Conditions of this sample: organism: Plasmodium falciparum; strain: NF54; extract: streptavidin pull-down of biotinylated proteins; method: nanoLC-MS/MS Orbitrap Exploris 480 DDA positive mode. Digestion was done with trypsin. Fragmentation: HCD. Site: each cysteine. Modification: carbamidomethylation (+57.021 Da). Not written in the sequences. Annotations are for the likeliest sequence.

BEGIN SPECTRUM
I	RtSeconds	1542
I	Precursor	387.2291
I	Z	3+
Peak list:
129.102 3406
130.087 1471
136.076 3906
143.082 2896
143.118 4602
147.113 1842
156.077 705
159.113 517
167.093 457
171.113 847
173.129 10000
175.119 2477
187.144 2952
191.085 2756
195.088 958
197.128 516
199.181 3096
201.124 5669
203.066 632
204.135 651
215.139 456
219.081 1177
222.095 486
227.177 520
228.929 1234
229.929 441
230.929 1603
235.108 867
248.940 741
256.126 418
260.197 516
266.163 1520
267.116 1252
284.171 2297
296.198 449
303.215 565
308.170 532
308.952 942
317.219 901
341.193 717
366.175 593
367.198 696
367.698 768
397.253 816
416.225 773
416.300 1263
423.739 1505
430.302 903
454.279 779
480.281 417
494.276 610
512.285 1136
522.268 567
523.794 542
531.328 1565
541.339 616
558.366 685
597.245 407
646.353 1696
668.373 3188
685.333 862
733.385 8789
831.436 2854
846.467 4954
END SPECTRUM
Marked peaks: {"y1 +K": 147.113, "y2 +L": 260.197, "y3^2+ +L": 187.144, "y6 +NDM": 733.385, "y6^2+": 367.198, "y7 +I": 846.467, "y7^2+": 423.739, "y9^2+ +LS": 523.794, "b2 +IL": 227.177, "b5 +SIN": 541.339, "y1-H2O": 129.102, "y1-NH3": 130.087, "b3-H2O": 296.198, "a2": 199.181}
Potential peptides:
* ILSINDMLLK, probability 0.90
Cleavages seen: 8 of 9 | Precursor neutral mass: 1158.665 Da | Order not shown by the fragments: D6-M7